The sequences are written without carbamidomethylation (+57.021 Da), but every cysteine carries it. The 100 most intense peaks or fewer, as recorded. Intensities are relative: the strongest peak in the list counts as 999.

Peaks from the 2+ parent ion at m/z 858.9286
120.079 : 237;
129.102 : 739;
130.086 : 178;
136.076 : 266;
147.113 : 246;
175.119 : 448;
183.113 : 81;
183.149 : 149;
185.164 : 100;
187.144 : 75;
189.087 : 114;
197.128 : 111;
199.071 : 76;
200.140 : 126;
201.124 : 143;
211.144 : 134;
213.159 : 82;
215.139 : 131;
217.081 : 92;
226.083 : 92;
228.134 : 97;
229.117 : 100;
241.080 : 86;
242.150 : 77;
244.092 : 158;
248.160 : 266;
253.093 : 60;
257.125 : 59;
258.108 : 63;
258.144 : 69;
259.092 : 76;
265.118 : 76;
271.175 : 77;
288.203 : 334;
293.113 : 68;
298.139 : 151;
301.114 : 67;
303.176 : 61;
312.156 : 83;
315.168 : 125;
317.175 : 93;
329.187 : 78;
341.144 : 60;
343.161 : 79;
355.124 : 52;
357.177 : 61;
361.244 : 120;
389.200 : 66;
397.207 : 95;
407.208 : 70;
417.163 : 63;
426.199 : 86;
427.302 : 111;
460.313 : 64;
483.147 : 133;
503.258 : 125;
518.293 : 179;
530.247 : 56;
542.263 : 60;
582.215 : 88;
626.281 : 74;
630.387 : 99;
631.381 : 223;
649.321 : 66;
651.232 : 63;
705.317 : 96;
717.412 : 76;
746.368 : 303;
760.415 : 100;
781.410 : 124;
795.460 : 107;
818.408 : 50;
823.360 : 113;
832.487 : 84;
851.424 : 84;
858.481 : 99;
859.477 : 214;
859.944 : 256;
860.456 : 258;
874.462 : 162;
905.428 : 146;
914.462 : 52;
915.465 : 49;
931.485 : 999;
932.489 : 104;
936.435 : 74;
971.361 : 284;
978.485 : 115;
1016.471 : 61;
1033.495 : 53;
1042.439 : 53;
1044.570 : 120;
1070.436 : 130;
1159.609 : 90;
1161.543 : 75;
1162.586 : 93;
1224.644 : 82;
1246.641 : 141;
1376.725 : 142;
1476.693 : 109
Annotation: 147.113 y1, 248.160 y2, 361.244 y3, 460.313 y4, 781.410 y7, 407.208 b3, 823.360 b7, 936.435 b8, 129.102 y1-18, 130.086 y1-17, 717.412 y7-64, 1246.641 y12-64, 389.200 b3-18, 120.079 imm F
Call: KMFSAEEISSM[+15.9949]VLTK
Confidence: 0.90
PTMs: oxidation on M11
Calculated mass: 1715.8474 Da
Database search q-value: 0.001
Further peaks fit a co-eluting peptide: STSNVHDDDVSEENIGNEITEIR [z=3] - 175.119 y1, 189.087 b2, 288.203 y2, 518.293 y4, 760.415 y6, 874.462 y7, 931.485 y8, 971.361 b9, 1044.570 y9, 1070.436 b10

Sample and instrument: Sample: Schistosoma mansoni. The sample: material: male head; time: adult, 45 days after mouse infection; sex: male. Proteins were digested with trypsin.